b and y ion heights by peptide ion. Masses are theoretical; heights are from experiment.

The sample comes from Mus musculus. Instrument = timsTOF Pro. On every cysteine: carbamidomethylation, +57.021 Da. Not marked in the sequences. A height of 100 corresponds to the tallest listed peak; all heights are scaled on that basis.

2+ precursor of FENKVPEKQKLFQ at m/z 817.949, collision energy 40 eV
```
391.161	68 b3
519.256	15 b4
618.325	94 b5
844.420	65 b7
972.515	100 b8
1017.573	60 y8
1100.573	57 b9
```

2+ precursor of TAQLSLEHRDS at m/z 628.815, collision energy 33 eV
```
301.151	76 b3
414.235	73 b4
501.267	34 b5
514.237	57 y4
614.351	15 b6
643.279	100 y5
743.393	57 b7
756.363	57 y6
843.396	69 y7
880.452	37 b8
956.480	54 y8
1084.538	45 y9
```

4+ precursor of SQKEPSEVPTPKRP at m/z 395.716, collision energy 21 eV
```
344.193	37 b3
348.214	62 y6^2
397.748	64 y7^2
400.267	38 y3
443.219	38 b8^2
462.269	66 y8^2
473.235	45 b4
497.319	72 y4
505.785	48 y9^2
554.311	47 y10^2
598.367	47 y5
618.833	44 y11^2
695.420	100 y6
786.363	8 b7
794.488	7 y7
```

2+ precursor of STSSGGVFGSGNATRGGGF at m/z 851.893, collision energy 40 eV
```
477.194	51 b6
493.252	50 y5
576.262	75 b7
594.299	97 y6
665.337	37 y7
723.331	63 b8
780.352	100 b9
836.401	51 y9
923.433	54 y10
980.454	63 y11
```

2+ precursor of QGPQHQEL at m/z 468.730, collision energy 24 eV
```
389.203	100 y3
411.199	89 b4
526.262	92 y4
548.258	44 b5
654.321	40 y5
676.316	81 b6
751.373	88 y6
805.359	44 b7
808.395	82 y7
```

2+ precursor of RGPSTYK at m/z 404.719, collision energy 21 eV
```
310.176	55 y2
311.183	38 b3
398.215	46 b4
411.224	31 y3
498.256	47 y4
499.262	100 b5
595.309	26 y5
652.330	25 y6
662.326	67 b6
```

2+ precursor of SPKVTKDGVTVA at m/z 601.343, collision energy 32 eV
```
313.187	73 b3
412.255	100 b4
446.261	83 y5
513.303	9 b5
561.288	38 y6
641.398	41 b6
689.383	41 y7
756.425	46 b7
790.430	37 y8
813.446	8 b8
889.499	40 y9
912.515	31 b9
1013.563	8 b10
1017.594	34 y10
```

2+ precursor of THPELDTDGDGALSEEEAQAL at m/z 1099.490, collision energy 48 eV
```
331.198	55 y3
402.235	50 y4
465.209	68 b4
660.320	79 y6
789.362	82 y7
794.368	100 b7
876.395	86 y8
909.395	86 b8
989.479	98 y9
```

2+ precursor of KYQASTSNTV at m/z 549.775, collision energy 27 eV
```
333.177	59 y3
420.209	59 y4
420.224	50 b3
491.261	61 b4
578.293	10 b5
608.289	60 y6
679.326	68 y7
679.341	100 b6
766.373	48 b7
880.416	61 b8
981.464	76 b9
```

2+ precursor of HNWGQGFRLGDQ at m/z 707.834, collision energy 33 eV
```
432.209	100 y4
438.188	79 b3
623.268	93 b5
735.378	81 y6
792.400	31 y7
827.358	83 b7
920.458	17 y8
977.480	76 y9
```

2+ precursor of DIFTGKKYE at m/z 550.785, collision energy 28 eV
```
311.124	22 y2
376.187	42 b3
439.219	50 y3
477.234	21 b4
567.314	17 y4
624.335	35 y5
662.351	37 b6
725.383	66 y6
790.446	31 b7
872.451	100 y7
953.509	37 b8
```